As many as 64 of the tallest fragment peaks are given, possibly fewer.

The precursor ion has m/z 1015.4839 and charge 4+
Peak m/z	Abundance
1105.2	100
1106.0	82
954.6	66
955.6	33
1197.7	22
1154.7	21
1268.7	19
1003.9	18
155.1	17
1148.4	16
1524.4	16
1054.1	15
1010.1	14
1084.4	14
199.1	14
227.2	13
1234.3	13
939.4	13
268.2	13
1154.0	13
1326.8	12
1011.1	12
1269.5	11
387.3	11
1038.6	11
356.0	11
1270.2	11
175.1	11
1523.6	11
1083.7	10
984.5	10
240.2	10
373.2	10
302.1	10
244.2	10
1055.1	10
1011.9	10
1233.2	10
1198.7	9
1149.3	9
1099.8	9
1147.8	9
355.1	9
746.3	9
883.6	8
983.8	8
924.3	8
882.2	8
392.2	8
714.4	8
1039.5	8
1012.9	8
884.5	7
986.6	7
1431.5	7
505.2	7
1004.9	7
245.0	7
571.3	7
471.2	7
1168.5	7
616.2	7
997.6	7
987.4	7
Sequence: LLQDEFPGIPSPLDAAVEC[Carbamidomethyl]HRGEC[Carbamidomethyl]QAEGVLFFQ[Deamidated]GDR (confidence 60%); or LLQDEFPGIPSPLDAAVEC[Carbamidomethyl]HRGEC[Carbamidomethyl]QAEGVLFFQGDR picked at isotope +1 (confidence 10%); or LLQDEFPGIPSPLDAAVEC[Carbamidomethyl]HRGEC[Carbamidomethyl]Q[Deamidated]AEGVLFFQGDR (confidence 10%); or LLQ[Deamidated]DEFPGIPSPLDAAVEC[Carbamidomethyl]HRGEC[Carbamidomethyl]QAEGVLFFQGDR (confidence 5%); or another sequence or form (confidence 15%)
Source protein: Hemopexin (HPX, P02790)
Taxon: Homo sapiens
Assigned peaks under the best match:
m/z 1105.2: y30+++
m/z 954.6: y25+++
m/z 1197.7: b11
m/z 1003.9: y17++
m/z 1148.4: y19++ or y31-H2O+++
m/z 1084.4: y18++
m/z 199.1: a2
m/z 227.2: b2
m/z 1326.8: y23++
m/z 175.1: y1
m/z 1523.6: y27++
m/z 1198.7: b11 M+1
m/z 355.1: b3
m/z 746.3: b6
m/z 883.6: y7
m/z 983.8: y26+++
m/z 1431.5: y25++
m/z 571.3: a5
m/z 1168.5: y10

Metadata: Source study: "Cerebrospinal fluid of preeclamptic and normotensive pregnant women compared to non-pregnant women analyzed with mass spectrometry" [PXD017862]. Source species: Homo sapiens. The study asks whether pregnancy-related proteins in cerebrospinal fluid are associated with preeclampsia. CSF collected at spinal anesthesia from preeclamptic women, normotensive pregnant women and non-pregnant women was compared by label-free proteomics. The proteins had been digested by trypsin. Spectra from Orbitrap Fusion Lumos, fragmentation method HCD. Low-resolution MS/MS; allow 0.5 m/z on fragment masses.